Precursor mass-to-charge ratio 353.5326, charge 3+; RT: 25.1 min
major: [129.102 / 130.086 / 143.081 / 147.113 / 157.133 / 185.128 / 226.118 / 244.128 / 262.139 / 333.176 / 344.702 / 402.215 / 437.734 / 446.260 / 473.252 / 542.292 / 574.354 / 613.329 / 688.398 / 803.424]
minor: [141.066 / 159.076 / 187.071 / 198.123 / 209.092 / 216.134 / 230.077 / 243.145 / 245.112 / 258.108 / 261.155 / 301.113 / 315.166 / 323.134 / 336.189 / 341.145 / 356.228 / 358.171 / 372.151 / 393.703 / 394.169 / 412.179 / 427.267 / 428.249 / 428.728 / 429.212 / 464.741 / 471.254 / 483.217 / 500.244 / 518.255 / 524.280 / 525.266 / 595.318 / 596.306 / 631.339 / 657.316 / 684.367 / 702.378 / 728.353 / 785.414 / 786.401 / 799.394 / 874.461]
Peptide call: IAADNKLADK
Chance of being right: 0.99
Elemental formula: C45H79N13O16
Theoretical neutral mass: 1057.5768 Da
Precursor mass error: -0.8 ppm
Explained intensity: 82%
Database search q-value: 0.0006
Protein match: Immunoglobulin G-binding protein A (spa, P38507)
Position in protein: 437-446
Taxon: Staphylococcus aureus
Precursor neutral mass: 1057.576 Da
Residues whose order the peaks leave open: none
What each peak is:
129.102: y1-H2O
130.086: y1-NH3
143.081: internal AA
147.113: y1
157.133: a2
159.076: internal AD-CO
185.128: b2
187.071: internal AD
230.077: internal DN
243.145: internal NK
244.128: y2-H2O
245.112: y2-NH3
258.108: internal AAD
262.139: y2
301.113: internal ADN
315.166: y3-H2O
333.176: y3
336.189: y6-NH3^2
344.702: y6^2
356.228: internal NKL
358.171: internal DNK
372.151: internal AADN
393.703: y7-NH3^2
402.215: y7^2
427.267: internal NKLA
428.249: y4-H2O
428.728: y8-H2O^2
437.734: y8^2
446.260: y4
464.741: y9-NH3^2
471.254: internal DNKL
473.252: y9^2
574.354: y5
595.318: b6-H2O
596.306: b6-NH3
613.329: b6
688.398: y6
785.414: y7-H2O
786.401: y7-NH3
803.424: y7
874.461: y8

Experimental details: In terms of species, the sample is from Homo sapiens. Conditions of this sample: strain: MDA-MB-231; material: cell lysate; treatment: sodium hydrosulfide (NaHS); dose: 100 nM for 30 min; extract: anti-PKM2 immunoprecipitation. The peptides result from digestion with trypsin. The method of fragmentation was HCD.